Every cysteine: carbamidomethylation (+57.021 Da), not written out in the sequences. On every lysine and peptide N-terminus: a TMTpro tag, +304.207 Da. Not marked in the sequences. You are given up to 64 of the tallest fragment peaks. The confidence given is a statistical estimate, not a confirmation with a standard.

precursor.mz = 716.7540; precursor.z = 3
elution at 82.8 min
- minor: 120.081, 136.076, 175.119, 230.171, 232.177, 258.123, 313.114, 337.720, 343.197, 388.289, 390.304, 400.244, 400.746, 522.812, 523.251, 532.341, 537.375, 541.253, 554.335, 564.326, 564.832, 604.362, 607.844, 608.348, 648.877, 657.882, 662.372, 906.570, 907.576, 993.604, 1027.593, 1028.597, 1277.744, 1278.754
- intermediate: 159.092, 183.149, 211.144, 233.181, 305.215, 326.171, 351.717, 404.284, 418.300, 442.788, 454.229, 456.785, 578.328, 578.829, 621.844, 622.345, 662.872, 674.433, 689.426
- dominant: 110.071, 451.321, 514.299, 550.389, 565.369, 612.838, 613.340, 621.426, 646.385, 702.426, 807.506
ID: LFHPLDQSVWAVK (prob. 0.99)
Molecular formula: C90[13C]14H160N20[15N]4O24
Precursor mass error: +0.6 ppm
Matched intensity: 77%
Bonds covered: 12 of 12
Precursor neutral mass: 2147.240 Da
Residues whose order the peaks leave open: none
Fragment ions: 451.32 y1 | 550.39 y2 | 621.43 y3 | 807.51 y4 | 906.57 y5 | 993.60 y6 | 418.30 b1 | 565.37 b2 | 702.43 b3 | 351.72 b3++ | 400.24 b4++ | 456.79 b5++ | 1027.59 b6 | 514.30 b6++ | 578.33 b7++ | 621.84 b8++ | 612.84 b8-H2O++ | 662.37 b9-H2O++ | 662.87 b9-NH3++ | 390.30 a1 | 537.38 a2 | 674.43 a3 | 183.15 internal PL-CO | 211.14 internal PL | 258.12 internal WA | 326.17 internal PLD | 454.23 internal PLDQ | 110.07 H immonium | 120.08 F immonium | 159.09 W immonium | 305.22 tag ion | 400.75 b4++ isotope | 613.34 b8-H2O++ isotope | 622.35 b8++ isotope | 907.58 y5 isotope

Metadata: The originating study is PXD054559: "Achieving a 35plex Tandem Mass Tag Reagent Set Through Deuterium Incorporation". The biological material was derived from Homo sapiens. Experimental condition: material: cells. Protease for the digest: trypsin. The data were collected using HCD fragmentation.